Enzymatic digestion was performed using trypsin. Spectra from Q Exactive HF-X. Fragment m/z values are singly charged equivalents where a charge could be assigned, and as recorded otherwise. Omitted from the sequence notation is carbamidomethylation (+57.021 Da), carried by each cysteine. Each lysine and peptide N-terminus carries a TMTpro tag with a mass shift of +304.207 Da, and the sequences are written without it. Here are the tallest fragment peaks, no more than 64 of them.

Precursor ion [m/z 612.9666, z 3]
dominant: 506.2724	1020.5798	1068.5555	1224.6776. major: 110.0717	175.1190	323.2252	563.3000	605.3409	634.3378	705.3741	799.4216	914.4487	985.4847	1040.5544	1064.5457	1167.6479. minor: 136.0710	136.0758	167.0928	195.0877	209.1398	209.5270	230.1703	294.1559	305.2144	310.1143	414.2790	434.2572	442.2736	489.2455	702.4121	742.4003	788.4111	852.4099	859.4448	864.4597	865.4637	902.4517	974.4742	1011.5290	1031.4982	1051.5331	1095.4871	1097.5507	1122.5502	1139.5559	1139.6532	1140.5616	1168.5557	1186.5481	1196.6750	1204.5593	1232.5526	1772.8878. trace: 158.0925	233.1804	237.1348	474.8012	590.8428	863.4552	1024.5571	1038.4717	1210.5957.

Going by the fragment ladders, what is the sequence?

Precursor m/z 612.9666 at 3+ works out to 1835.878 Da neutral mass.

We read the y series from the C-terminus, starting from water plus a proton (19.018):
y1 175.1190: +156.1012 = R
y(n) 506.2724: +331.1534 = an unresolved gap
y(n) 605.3409: +99.0685 = V
y(n) 742.4003: +137.0594 = H
y(n) 799.4216: +57.0213 = G
y(n) 914.4487: +115.0271 = possibly D
y(n) 985.4847: +71.0360 = A
Intact peptide (MH+) less the final y ion: 851.40 = an unresolved gap

Here is the b series, read from the N-terminus and starting from a proton (1.007):
b1 434.2572: +433.2499 = E with the terminal +304.21
b2 563.3000: +129.0428 = E
b3 634.3378: +71.0378 = A
b4 705.3741: +71.0363 = A
b5 852.4099: +147.0358 = M(+15.99)
b(n) 1038.4717: +186.0618 = a gap that fits W, or A + D, or E + G (order open)
b(n) 1095.4871: +57.0154 = G
b(n) 1232.5526: +137.0655 = H

Combined: EEAAM[+15.9949]A[115.0271 Da]GHV[331.1534 Da]R. These steps give only the mass of each gap.

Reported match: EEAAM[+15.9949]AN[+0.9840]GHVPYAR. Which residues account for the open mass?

115.0271: N[+0.9840], 115.027 by calculation
331.1534: PYA, 331.153 by calculation
Whole peptide: calculated 1835.880 Da, measured 1835.878.

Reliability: 99%
Explained peaks: {"immonium H": 110.0717, "immonium Y": 136.0758, "y1-NH3": 158.0925, "y1": 175.1190, "internal GHV": 294.1559, "whole tag": 305.2144, "internal N[+0.9840]GH": 310.1143, "b1": 434.2572, "y4-NH3": 489.2455, "y4": 506.2724, "b2": 563.3000, "y5": 605.3409, "b3": 634.3378, "b4": 705.3741, "y6": 742.4003, "b5-CH4SO": 788.4111, "y7": 799.4216, "b5": 852.4099, "b6-CH4SO": 859.4448, "y8": 914.4487, "b7-CH4SO": 974.4742, "y9": 985.4847, "b8-CH4SO": 1031.4982, "b7": 1038.4717, "b8": 1095.4871, "y11-CH4SO": 1139.5559, "b9-CH4SO": 1168.5557, "a9": 1204.5593, "y12-CH4SO": 1210.5957, "b9": 1232.5526}